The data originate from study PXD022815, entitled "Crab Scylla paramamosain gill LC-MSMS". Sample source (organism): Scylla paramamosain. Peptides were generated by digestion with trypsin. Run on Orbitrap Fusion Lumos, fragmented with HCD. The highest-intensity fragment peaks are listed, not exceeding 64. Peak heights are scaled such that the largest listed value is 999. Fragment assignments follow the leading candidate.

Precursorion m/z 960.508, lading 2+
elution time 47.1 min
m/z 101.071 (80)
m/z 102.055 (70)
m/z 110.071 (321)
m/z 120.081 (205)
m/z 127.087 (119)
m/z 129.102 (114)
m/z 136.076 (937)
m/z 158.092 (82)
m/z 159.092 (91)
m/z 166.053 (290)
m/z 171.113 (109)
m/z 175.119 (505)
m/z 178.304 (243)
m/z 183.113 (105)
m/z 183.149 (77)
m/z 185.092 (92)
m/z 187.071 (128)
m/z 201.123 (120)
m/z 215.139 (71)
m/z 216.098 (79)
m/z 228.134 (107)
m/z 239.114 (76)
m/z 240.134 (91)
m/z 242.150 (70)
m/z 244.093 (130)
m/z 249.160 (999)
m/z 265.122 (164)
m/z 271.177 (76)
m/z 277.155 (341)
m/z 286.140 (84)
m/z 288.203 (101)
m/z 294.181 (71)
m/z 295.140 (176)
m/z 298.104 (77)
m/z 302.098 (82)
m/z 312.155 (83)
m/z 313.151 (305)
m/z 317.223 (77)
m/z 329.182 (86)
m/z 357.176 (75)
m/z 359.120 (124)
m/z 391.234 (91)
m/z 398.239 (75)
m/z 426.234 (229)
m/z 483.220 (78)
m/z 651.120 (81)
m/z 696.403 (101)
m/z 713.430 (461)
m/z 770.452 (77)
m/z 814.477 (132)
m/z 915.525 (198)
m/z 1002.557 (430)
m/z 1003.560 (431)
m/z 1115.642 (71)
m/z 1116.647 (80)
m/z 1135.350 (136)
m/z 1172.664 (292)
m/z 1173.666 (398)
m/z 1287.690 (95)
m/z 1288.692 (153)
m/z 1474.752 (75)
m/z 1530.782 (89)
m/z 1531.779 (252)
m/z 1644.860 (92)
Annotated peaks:
- immonium Q, 101.071
- immonium E, 102.055
- immonium Y, 136.076
- y1-NH3+, 158.092
- internal-LG, 171.113
- y1+, 175.119
- internal-LS-H2O, 183.113
- internal-PS, 185.092
- internal-GE, 187.071
- internal-LS, 201.123
- internal-SQ, 216.098
- internal-LGG, 228.134
- internal-QI, 242.150
- internal-GGE, 244.093
- a2+, 249.160
- y2-NH3+, 271.177
- b2+, 277.155
- internal-DGL, 286.140
- y2+, 288.203
- internal-PSQ-H2O, 295.140
- internal-GED, 302.098
- internal-PSQ, 313.151
- internal-SQI, 329.182
- internal-LGGE, 357.176
- internal-GGED, 359.120
- internal-PSQI, 426.234
- y6-NH3+, 696.403
- y6+, 713.430
- y7+, 814.477
- y8+, 915.525
- y9+, 1002.557
- y9+ 13C, 1003.560
- y10+, 1115.642
- y10+ 13C, 1116.647
- y11+, 1172.664
- y11+ 13C, 1173.666
- y12+, 1287.690
- y15+, 1530.782
Putative IDs:
1) IYLGGEDGLSTTPSQIIR: firm
Matched intensity: 71%; Protein: Integrin alpha-2 domain-containing protein (O3P69_010183, A0AAW0TUQ6); Taxon: Scylla paramamosain; Observed mass: 1919.001 Da; Order not shown by the fragments: I1-Y2, G4-E6, P13-I16